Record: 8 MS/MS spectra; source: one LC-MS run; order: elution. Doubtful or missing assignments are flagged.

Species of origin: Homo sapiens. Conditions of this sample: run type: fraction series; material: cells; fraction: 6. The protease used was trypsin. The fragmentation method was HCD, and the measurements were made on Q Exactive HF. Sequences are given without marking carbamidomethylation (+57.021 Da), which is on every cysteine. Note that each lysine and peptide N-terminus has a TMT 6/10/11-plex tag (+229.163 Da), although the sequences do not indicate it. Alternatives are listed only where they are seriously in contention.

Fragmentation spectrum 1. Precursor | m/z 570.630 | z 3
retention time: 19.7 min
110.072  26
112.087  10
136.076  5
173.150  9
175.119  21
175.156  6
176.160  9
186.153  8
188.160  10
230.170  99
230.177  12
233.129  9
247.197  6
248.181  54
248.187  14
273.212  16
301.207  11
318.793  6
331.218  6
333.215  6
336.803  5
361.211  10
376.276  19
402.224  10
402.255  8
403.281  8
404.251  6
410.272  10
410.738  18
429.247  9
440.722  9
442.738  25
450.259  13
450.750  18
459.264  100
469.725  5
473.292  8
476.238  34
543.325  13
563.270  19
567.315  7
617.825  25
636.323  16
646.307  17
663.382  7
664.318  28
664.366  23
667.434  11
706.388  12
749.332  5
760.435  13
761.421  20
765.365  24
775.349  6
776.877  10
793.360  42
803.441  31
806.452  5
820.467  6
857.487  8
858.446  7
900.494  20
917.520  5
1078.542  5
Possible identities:
1. MSDTGSPGMQRRR with an M+2 precursor (prob. 90%)
Matched intensity: 30%
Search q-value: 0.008
What each peak is:
imm R-NH3 112.087
y1 175.119
intact tag 230.170
y2 331.218
a1 333.215
b1 361.211
y6++ 402.224
y7++ 450.750
b3 563.270
a4 636.323
b4-H2O 646.307
b4 664.318
y6 803.441
y7 900.494

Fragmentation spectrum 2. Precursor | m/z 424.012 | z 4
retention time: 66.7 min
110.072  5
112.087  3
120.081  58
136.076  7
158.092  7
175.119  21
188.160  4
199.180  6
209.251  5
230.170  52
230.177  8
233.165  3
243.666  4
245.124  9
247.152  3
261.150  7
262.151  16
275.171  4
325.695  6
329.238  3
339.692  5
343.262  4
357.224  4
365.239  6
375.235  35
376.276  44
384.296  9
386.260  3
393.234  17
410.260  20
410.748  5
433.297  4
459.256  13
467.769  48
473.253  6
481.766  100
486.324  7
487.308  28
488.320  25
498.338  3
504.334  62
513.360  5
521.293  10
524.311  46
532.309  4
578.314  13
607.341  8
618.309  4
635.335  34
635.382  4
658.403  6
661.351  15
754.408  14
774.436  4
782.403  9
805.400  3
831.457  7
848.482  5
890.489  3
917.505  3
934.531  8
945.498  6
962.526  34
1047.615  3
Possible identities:
1. YRELGNIIQK with an M+1 precursor (prob. 99%)
Matched intensity: 46%
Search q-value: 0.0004
What each peak is:
imm R-NH3 112.087
imm Y 136.076
intact tag 230.170
b2++ 275.171
b3++ 339.692
a1 365.239
y1 376.276
b1 393.234
b6-NH3++ 473.253
b6++ 481.766
y2-H2O 486.324
y2-NH3 487.308
y2 504.334
b2-NH3 532.309
b3-NH3 661.351
b4-NH3 774.436
b5-NH3 831.457
b5 848.482
a6 934.531
b6-NH3 945.498
b6 962.526

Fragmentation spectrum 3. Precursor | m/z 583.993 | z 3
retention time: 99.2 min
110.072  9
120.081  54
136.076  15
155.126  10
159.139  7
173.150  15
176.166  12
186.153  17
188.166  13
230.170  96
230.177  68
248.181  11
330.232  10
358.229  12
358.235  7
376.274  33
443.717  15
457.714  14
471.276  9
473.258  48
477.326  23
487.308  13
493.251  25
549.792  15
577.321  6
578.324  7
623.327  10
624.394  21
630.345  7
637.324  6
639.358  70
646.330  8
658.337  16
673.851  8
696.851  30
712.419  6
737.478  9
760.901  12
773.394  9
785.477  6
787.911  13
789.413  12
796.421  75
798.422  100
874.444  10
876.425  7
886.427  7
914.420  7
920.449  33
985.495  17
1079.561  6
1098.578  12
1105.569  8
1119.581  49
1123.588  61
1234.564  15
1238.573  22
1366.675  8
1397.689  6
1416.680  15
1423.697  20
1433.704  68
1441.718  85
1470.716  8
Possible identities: no peptide assigned

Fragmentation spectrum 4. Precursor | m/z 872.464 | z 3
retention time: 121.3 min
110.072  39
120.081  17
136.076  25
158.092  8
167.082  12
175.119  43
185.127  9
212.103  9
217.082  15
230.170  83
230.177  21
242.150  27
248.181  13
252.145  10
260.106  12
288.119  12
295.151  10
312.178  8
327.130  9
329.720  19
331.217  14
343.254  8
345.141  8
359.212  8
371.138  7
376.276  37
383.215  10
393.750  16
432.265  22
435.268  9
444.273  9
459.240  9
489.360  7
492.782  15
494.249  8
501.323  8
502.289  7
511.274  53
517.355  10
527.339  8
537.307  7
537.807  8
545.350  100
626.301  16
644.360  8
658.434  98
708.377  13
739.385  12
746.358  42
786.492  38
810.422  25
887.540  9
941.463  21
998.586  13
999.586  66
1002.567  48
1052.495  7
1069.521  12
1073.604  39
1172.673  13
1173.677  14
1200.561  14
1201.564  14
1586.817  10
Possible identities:
1. TTLLQTDAVLQMQMAIDQAHR with an M+2 precursor (prob. 99%)
Matched intensity: 67%
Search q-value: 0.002
What each peak is:
imm H 110.072
y1-NH3 158.092
y1 175.119
internal-AI 185.127
internal-TD 217.082
intact tag 230.170
internal-LQ 242.150
internal-QM 260.106
internal-TDA 288.119
y2-NH3 295.151
y2 312.178
internal-QTD-H2O 327.130
b1 331.217
internal-QTD 345.141
y3 383.215
b2 432.265
y4-NH3 494.249
y4 511.274
a3 517.355
b3-H2O 527.339
b3 545.350
y5 626.301
b4 658.434
y6 739.385
b5 786.492
y7 810.422
b6 887.540
y8 941.463
b7 1002.567
y9-NH3 1052.495
y9 1069.521
b8 1073.604
b9 1172.673
b9 iso1 1173.677
y10 1200.561
y10 iso1 1201.564

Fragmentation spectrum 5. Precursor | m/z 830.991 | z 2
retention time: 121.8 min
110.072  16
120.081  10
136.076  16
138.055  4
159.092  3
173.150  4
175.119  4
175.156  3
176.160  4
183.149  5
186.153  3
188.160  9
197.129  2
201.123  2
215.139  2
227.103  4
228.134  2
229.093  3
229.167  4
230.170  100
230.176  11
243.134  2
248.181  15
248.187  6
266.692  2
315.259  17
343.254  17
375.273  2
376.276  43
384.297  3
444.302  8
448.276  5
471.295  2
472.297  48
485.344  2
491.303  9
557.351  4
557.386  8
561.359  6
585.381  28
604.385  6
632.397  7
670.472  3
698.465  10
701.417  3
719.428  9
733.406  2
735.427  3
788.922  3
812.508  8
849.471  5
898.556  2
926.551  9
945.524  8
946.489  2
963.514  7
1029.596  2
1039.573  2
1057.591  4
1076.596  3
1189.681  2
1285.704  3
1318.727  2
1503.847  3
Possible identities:
1. IQ(deam)LINNMLDK (prob. 99%)
Matched intensity: 66%
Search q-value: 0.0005
What each peak is:
internal-Q(deam)L-CO 215.139
internal-IN 228.134
internal-NN 229.093
intact tag 230.170
internal-Q(deam)L 243.134
a1 315.259
b1 343.254
y1 376.276
a2 444.302
b2 472.297
y2 491.303
a3 557.386
b3 585.381
y3 604.385
a4 670.472
b4 698.465
y4 735.427
b5 812.508
y5 849.471
a6 898.556
b6 926.551
y6-NH3 946.489
y6 963.514
a7 1029.596
b7-H2O 1039.573
b7 1057.591
y7 1076.596
y8 1189.681
b9 1285.704
y9 1318.727

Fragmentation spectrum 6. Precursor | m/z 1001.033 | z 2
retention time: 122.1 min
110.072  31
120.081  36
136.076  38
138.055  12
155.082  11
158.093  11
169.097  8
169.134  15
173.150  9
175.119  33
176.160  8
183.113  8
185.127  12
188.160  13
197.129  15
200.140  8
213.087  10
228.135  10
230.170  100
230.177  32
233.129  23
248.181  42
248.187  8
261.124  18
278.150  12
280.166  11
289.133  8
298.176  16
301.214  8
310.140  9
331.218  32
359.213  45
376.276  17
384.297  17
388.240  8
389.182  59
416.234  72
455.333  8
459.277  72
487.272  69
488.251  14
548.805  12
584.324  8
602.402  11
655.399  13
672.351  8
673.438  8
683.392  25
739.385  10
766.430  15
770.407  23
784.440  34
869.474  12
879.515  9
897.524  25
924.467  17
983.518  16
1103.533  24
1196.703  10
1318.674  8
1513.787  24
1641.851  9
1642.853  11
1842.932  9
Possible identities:
1. EGAPVTLPYQVYFMR with an M+1 precursor (prob. 99%)
Matched intensity: 69%
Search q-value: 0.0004
What each peak is:
imm F 120.081
imm Y 136.076
y1-NH3 158.093
internal-AP 169.097
internal-PV-CO 169.134
y1 175.119
internal-PV 197.129
internal-QV-CO 200.140
internal-QV 228.135
intact tag 230.170
internal-PY-CO 233.129
internal-PY 261.124
internal-PVT-H2O 280.166
y2-NH3 289.133
internal-PVT 298.176
a1 331.218
b1 359.213
a2 388.240
internal-PYQ 389.182
b2 416.234
a3 459.277
b3 487.272
internal-PYQV 488.251
b4 584.324
a5 655.399
b5 683.392
b6-H2O 766.430
b6 784.440
b7-H2O 879.515
b7 897.524
y8 1103.533
y12 1513.787
y14 1641.851
y14 iso1 1642.853

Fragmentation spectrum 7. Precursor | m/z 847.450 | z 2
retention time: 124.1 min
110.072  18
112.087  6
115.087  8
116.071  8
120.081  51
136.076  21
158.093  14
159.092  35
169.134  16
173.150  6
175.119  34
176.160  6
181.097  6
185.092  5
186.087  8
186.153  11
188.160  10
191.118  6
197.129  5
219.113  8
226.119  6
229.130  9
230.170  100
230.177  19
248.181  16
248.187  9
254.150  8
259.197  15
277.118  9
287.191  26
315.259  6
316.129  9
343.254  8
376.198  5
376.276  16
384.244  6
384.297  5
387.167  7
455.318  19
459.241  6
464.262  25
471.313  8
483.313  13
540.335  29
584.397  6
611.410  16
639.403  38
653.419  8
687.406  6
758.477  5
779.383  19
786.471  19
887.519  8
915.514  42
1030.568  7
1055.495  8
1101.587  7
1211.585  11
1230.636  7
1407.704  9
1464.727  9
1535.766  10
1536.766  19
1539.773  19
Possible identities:
1. GPVGVFEWEAFAR (prob. 99%)
Matched intensity: 69%
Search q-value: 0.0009
Peptide ends: one end was not made by the enzyme
What each peak is:
imm R-NH3 112.087
imm F 120.081
y1-NH3 158.093
imm W 159.092
internal-PV-CO 169.134
y1 175.119
internal-AF-CO 191.118
internal-PV 197.129
internal-AF 219.113
y2-NH3 229.130
intact tag 230.170
internal-PVG 254.150
a1 259.197
internal-FE 277.118
b1 287.191
internal-EW 316.129
y3-NH3 376.198
b2 384.244
internal-WEA 387.167
a3 455.318
y4 464.262
b3 483.313
b4 540.335
a5 611.410
b5 639.403
a6 758.477
y6 779.383
b6 786.471
a7 887.519
b7 915.514
y8 1055.495
b8 1101.587
y10 1211.585
b9 1230.636
y12 1407.704

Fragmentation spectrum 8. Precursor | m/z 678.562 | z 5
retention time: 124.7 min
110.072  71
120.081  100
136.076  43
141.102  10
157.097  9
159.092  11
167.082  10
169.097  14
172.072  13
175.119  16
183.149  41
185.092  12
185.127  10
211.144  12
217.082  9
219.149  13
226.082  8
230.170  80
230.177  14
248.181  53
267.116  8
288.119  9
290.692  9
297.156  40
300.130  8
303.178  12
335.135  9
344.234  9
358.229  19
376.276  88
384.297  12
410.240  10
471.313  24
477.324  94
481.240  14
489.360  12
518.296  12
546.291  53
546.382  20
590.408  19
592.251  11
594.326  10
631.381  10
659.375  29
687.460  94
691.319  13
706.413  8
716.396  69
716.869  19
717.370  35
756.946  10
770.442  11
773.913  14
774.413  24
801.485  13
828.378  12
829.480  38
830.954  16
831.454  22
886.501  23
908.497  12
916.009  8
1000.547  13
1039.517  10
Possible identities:
1. MGQLGLGNQTDAVPSPAQIMYNGQPITK with an M+1 precursor (prob. 80%)
2. MGQLGLGNQTDAVPSPAQIMYN(deam)GQPITK (prob. 5%)
3. other (prob. 15%)
What each peak is (top candidate):
imm Y 136.076
intact tag 230.170
internal-TDA 288.119
internal-PAQ 297.156
internal-GNQ 300.130
internal-YNG 335.135
y4++ 344.234
y1 376.276
internal-PAQI 410.240
y2 477.324
internal-PSPAQ 481.240
a3 518.296
b3 546.291
y3 590.408
internal-PSPAQI 594.326
a4 631.381
b4 659.375
y4 687.460
b5 716.396
a6 801.485
b6 829.480
b7 886.501
b8 1000.547